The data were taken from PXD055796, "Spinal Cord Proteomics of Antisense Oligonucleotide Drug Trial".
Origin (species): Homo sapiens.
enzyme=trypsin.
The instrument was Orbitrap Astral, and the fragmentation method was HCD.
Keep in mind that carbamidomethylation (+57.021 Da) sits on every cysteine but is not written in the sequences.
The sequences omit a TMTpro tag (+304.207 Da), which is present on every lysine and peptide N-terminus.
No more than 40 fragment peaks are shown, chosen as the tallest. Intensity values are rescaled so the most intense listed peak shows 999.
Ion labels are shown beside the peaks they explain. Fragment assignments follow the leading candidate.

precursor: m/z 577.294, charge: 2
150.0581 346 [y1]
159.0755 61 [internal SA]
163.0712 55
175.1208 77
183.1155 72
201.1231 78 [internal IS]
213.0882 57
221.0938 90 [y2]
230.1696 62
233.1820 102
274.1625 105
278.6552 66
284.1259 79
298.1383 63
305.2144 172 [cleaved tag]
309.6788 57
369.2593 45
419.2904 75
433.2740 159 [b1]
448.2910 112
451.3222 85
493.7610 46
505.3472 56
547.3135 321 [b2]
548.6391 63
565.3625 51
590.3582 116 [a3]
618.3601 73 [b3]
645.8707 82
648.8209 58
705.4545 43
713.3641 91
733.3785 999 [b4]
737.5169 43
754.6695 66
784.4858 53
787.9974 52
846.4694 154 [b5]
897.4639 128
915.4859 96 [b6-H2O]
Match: QNADISAM
Confidence: confident
Mods: only the fixed ones; Monoisotopic mass: 1152.5770 Da; Matched intensity: 58%; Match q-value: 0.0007; From protein: Neurofilament light polypeptide (NEFL, P07196); Position in protein: 340-347; Species: Homo sapiens; Precursor neutral mass: 1152.573 Da